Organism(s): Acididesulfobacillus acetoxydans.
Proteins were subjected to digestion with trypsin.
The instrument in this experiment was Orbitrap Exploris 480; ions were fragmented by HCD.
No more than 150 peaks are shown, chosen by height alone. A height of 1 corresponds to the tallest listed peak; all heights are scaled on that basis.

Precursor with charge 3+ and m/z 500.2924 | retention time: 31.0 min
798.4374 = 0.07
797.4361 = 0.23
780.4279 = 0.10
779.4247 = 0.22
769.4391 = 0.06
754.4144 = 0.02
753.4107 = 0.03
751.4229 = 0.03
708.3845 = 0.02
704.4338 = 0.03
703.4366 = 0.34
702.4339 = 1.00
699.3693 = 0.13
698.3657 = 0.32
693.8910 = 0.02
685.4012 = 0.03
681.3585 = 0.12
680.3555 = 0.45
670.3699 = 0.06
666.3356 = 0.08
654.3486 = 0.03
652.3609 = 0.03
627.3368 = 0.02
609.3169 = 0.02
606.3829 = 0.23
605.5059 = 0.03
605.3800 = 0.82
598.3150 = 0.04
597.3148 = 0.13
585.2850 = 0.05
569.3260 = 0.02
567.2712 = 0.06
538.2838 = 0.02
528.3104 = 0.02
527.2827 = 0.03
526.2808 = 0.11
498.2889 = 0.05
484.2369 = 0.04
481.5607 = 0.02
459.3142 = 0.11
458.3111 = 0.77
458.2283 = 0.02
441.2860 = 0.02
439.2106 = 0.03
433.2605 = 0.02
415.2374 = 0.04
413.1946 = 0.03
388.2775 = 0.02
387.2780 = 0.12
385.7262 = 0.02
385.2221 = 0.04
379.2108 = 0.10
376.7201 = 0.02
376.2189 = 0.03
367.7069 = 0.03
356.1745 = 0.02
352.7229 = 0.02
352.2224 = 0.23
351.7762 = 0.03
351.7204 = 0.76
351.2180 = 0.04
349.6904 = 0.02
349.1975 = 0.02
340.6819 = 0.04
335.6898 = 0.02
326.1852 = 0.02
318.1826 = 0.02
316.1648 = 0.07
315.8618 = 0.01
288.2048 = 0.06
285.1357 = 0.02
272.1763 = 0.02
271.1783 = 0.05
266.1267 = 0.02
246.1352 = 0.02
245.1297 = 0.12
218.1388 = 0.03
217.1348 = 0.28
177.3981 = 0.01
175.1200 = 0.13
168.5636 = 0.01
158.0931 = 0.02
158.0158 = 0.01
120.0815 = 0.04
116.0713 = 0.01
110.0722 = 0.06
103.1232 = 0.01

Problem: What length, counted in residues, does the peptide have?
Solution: The peptide is 14 residues long.

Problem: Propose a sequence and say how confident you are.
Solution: LGAHFATVPFAVLR (0.99)

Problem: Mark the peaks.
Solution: 175.1200 is y1, 288.2048 is y2, 387.2780 is y3, 458.3111 is y4, 605.3800 is y5, 702.4339 is y6, 351.7204 is y6++, 379.2108 is b4, 526.2808 is b5, 597.3148 is b6, 698.3657 is b7, 349.6904 is b7++, 797.4361 is b8, 158.0931 is y1-NH3, 271.1783 is y2-NH3, 441.2860 is y4-NH3, 685.4012 is y6-NH3, 680.3555 is b7-H2O, 340.6819 is b7-H2O++, 779.4247 is b8-H2O, 351.2180 is a4, 498.2889 is a5, 569.3260 is a6, 670.3699 is a7, 769.4391 is a8, 217.1348 is internal PF-CO, 245.1297 is internal PF, 266.1267 is internal GAH, 285.1357 is internal HF, 316.1648 is internal PFA, 318.1826 is internal FAV, 356.1745 is internal AHF, 413.1946 is internal GAHF, 415.2374 is internal VPFA, 110.0722 is imm H, 120.0815 is imm F, 218.1388 is internal PF-CO isotope, 246.1352 is internal PF isotope, 352.2224 is y6++ isotope, 352.7229 is y6++ 2nd isotope, 388.2775 is y3 isotope, 459.3142 is y4 isotope, 527.2827 is b5 isotope, 598.3150 is b6 isotope, 606.3829 is y5 isotope, 681.3585 is b7-H2O isotope, 699.3693 is b7 isotope, 703.4366 is y6 isotope, 704.4338 is y6 2nd isotope, 780.4279 is b8-H2O isotope, 798.4374 is b8 isotope

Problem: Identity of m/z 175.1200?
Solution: The annotation at m/z 175.1200 is y1, which stands for the last residue (R), charge 1+.